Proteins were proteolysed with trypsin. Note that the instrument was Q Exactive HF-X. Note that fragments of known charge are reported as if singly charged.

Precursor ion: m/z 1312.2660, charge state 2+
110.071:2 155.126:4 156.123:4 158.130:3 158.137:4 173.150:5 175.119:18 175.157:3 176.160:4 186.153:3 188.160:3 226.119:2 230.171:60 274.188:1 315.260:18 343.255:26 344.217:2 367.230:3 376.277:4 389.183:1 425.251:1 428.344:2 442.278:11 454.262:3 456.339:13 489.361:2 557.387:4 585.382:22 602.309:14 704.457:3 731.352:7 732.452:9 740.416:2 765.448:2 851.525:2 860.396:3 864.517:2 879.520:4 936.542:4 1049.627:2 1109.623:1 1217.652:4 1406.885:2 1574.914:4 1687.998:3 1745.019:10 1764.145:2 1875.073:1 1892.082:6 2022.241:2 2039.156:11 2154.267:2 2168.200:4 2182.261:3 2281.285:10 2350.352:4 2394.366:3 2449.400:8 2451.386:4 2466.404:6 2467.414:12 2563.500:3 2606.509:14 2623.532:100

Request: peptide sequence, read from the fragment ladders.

The precursor appears at m/z 1312.2660 with charge 2+; its neutral mass is 2622.517 Da.

Reading from the C-terminal end, the y series starts at water plus a proton (19.018):
y1 175.119: +156.101 = R
y2 274.188: +99.069 = V
y4 442.278: +168.090 = a gap that fits A + P (order open)
y5 602.309: +160.031 = C(+57.02)
y6 731.352: +129.043 = E
y7 860.396: +129.044 = E
y8 1217.652: +357.256 = K(+229.16)
y9 1574.914: +357.262 = K(+229.16)
y10 1687.998: +113.084 = L/I
y11 1745.019: +57.021 = G
y12 1892.082: +147.063 = F
y13 2039.156: +147.074 = F
y14 2168.200: +129.044 = E
y15 2281.285: +113.085 = L/I
Interval from the last y ion to the full peptide (MH+): 342.24 = L/I with the terminal +229.16

b fragments, read from the N-terminus, starting with one proton (1.007):
b1 343.255: +342.248 = L/I with the terminal +229.16
b2 456.339: +113.084 = L/I
b3 585.382: +129.043 = E
b4 732.452: +147.070 = F
b5 879.520: +147.068 = F
b6 936.542: +57.022 = G
b7 1049.627: +113.085 = L/I
b8 1406.885: +357.258 = K(+229.16)
b9 1764.145: +357.260 = K(+229.16)
b11 2022.241: +258.096 = a gap consistent with E + E
b12 2182.261: +160.020 = C(+57.02)
b14 2350.352: +168.091 = a gap that fits A + P (order open)
Remaining mass between the last b ion and MH+ - H2O: 255.16 = a gap that fits R + V (order open)

These steps get as far as [+229.1629]-LLEFFGLK[+229.1629]K[+229.1629]EEC[+57.0215]<168.091>VR, leaving the gaps open. Read L as L or I.

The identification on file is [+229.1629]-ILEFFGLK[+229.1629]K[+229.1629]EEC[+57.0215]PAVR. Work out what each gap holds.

168.091 = PA (calculated 168.090)
Total: 2622.518 Da calculated, 2622.517 Da from the precursor.

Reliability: confident, 99%
Fragment matches:
parent+: 2623.532
intact tag: 230.171
b1+: 343.255
b3+: 585.382
a1+: 315.260
y1+: 175.119
y5+: 602.309
b2+: 456.339
y13+: 2039.156
y4+: 442.278
y11+: 1745.019
y15+: 2281.285
b4+: 732.452
b15+: 2449.400
y6+: 731.352
y12+: 1892.082
y14+: 2168.200
b5+: 879.520
a3+: 557.387
y9+: 1574.914
y8+: 1217.652
b14+: 2350.352
b6+: 936.542
y7+: 860.396
a4+: 704.457
b12+: 2182.261
y10+: 1687.998
a5+: 851.525
a2+: 428.344
b8+: 1406.885
b7+: 1049.627
b9+: 1764.145
a12+: 2154.267
b11+: 2022.241
y2+: 274.188
y4-NH3+: 425.251
y12-NH3+: 1875.073